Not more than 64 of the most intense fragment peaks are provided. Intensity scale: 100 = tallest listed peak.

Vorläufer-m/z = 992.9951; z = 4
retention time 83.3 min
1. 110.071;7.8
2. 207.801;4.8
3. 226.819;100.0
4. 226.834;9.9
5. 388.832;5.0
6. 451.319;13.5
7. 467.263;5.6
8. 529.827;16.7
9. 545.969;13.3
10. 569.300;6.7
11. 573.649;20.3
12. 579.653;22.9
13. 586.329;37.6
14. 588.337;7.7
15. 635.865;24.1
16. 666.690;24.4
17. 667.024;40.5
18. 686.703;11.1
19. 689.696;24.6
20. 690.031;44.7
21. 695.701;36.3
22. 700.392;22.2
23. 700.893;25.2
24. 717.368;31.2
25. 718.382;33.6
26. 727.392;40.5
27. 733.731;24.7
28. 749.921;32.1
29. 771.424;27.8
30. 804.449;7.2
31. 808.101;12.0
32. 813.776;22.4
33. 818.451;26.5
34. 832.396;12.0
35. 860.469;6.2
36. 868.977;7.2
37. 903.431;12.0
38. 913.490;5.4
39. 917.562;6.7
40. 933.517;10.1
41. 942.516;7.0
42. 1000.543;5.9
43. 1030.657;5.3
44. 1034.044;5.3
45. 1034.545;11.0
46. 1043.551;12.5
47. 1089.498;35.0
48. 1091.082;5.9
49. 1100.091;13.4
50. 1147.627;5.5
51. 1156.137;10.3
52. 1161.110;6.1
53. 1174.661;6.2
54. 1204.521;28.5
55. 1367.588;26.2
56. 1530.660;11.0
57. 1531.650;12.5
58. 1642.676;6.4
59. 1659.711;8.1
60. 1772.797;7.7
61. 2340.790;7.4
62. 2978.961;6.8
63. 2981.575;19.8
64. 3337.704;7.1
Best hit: (+304.21)-SK(+304.21)YAPDEVHTFNSLLQYYDGEADMPGGLSR
Conf.: 99%
Formula: C164[13C]14H268N40[15N]4O56S
Theoretical neutral mass: 3967.9548 Da
Share of listed intensity explained: 53%
Cleavages seen: 18 of 29
Neutral mass: 3967.951 Da
Residues whose order the peaks leave open: S1-A4, P5-D6, G20-E21, P25-R30
Labelled peaks:
m/z 110.071: H immonium
m/z 529.827: b4(2+)
m/z 545.969: b9(3+)
m/z 569.300: y6-17
m/z 579.653: b10(3+)
m/z 586.329: y6
m/z 635.865: b6(2+)
m/z 666.690: b12(3+)
m/z 667.024: b12(3+)+i
m/z 695.701: b13(3+)
m/z 700.392: b7(2+)
m/z 700.893: b7(2+)+i
m/z 717.368: y7
m/z 749.921: b8(2+)
m/z 813.776: b16(3+)
m/z 818.451: b9(2+)
m/z 832.396: y8
m/z 860.469: b10-17(2+)
m/z 868.977: b10(2+)
m/z 903.431: y9
m/z 942.516: b11(2+)
m/z 1034.044: b13-18(2+)
m/z 1034.545: b13-18(2+)+i
m/z 1089.498: y11
m/z 1091.082: b14-17(2+)
m/z 1147.627: b15-17(2+)
m/z 1156.137: b15(2+)
m/z 1204.521: y12
m/z 1367.588: y13
m/z 1530.660: y14
m/z 1531.650: y14+i

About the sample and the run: The protease here was trypsin. Note that the instrument was Orbitrap Fusion Lumos.